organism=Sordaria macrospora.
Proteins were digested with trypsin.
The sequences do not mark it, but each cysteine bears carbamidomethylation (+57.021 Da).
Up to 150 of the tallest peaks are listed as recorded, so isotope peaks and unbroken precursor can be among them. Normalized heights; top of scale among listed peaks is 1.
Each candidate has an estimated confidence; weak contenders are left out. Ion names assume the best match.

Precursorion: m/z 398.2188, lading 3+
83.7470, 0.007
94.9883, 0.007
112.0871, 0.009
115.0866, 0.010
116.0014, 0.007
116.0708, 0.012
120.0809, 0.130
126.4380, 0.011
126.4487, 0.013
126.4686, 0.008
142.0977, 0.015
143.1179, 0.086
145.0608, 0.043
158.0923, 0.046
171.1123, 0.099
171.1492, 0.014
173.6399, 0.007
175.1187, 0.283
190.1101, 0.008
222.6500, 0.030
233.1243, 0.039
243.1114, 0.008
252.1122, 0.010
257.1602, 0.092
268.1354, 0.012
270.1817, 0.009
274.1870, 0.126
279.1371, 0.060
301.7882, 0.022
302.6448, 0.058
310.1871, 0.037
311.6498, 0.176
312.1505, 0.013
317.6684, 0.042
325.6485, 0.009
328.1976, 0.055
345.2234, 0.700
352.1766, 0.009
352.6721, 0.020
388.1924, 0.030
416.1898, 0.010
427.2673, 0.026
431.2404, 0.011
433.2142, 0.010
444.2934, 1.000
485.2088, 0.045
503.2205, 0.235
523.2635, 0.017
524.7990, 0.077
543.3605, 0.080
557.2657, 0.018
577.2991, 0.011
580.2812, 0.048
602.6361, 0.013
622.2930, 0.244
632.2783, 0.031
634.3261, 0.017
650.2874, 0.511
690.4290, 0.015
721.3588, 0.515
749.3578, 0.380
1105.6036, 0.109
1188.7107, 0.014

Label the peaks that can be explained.
| m/z | ion |
|---|---|
| 112.0871 | imm. R-NH3 |
| 120.0809 | imm. F |
| 143.1179 | VA-CO internal |
| 145.0608 | b2+ |
| 158.0923 | y1-NH3+ |
| 171.1123 | VA internal |
| 175.1187 | y1+ |
| 222.6500 | y4++ |
| 243.1114 | b5-H2O++ |
| 252.1122 | b5++ |
| 257.1602 | y2-NH3+ |
| 270.1817 | VVA internal |
| 274.1870 | y2+ |
| 325.6485 | b6++ |
| 328.1976 | y3-NH3+ |
| 345.2234 | y3+ |
| 388.1924 | b4+ |
| 416.1898 | GSRD internal |
| 427.2673 | y4-NH3+ |
| 444.2934 | y4+ |
| 485.2088 | b5-H2O+ |
| 503.2205 | b5+ |
| 524.7990 | y9++ |
| 543.3605 | y5+ |
| 622.2930 | a6+ |
| 632.2783 | b6-H2O+ |
| 650.2874 | b6+ |
| 690.4290 | y6+ |
| 721.3588 | a7+ |
| 749.3578 | b7+ |
| 1105.6036 | y10+ |

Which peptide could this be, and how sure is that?
- SGSRDFVVAVR: 99%

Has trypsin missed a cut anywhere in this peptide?
1 in total, after R4.